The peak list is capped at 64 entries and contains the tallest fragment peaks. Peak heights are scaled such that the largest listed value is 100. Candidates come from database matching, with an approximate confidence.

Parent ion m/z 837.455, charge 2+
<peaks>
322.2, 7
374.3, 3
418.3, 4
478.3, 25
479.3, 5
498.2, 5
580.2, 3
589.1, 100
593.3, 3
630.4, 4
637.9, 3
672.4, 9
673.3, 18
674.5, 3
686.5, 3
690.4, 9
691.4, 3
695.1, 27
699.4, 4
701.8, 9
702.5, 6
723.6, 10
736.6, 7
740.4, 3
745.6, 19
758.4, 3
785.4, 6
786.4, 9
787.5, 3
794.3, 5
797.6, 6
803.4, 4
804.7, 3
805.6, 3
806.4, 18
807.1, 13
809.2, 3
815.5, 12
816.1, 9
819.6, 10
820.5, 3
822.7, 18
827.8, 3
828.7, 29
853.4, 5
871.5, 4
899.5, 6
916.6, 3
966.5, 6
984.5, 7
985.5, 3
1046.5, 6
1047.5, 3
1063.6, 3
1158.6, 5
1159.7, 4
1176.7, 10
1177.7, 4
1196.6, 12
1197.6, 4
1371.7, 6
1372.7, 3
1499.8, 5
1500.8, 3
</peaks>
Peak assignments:
* 322.2 = y2 +FR
* 478.3 = y3 +R
* 690.4 = y5 +PD
* 803.4 = y6 +L
* 916.6 = y7 +L
* 1176.7 = y9 +LF
* 589.1 = y9^2
* 695.1 = y11^2 +PD
* 745.6 = y12^2 +T
* 498.2 = b5
* 758.4 = b7 +LF
* 871.5 = b8 +L
* 984.5 = b9 +L
* 1196.6 = b11 +PD
* 1499.8 = b13 +RF
* 672.4 = y5-H2O
* 673.3 = y5-NH3
* 786.4 = y6-NH3
* 899.5 = y7-NH3
* 1046.5 = y8-NH3
* 1158.6 = y9-H2O
* 1371.7 = y11-NH3
* 740.4 = b7-H2O
* 853.4 = b8-H2O
* 966.5 = b9-H2O
* 828.7 = p-H2O^2
* 479.3 = y3+i
* 674.5 = y5-NH3+i
* 691.4 = y5+i
* 787.5 = y6-NH3+i
* 985.5 = b9+i
* 1047.5 = y8-NH3+i
* 1177.7 = y9+i
* 1197.6 = b11+i
* 1372.7 = y11-NH3+i
* 1500.8 = b13+i
Top candidate: SPTPDLFLLPDRFR - firm, 99%
Modified residues: none | Elemental formula: C78H120N20O21 | Theoretical neutral mass: 1672.8937 Da | Explained intensity: 68% | Bonds covered: 9 of 13 | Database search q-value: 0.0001

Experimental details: The sample: run type: standard; material: synthetic tryptic peptide pool. MS instrument: Orbitrap Fusion ETD | fragmentation: CID. MS2 resolution: low (0.5 m/z tolerance). No biological sample was used; the peptides were synthesised.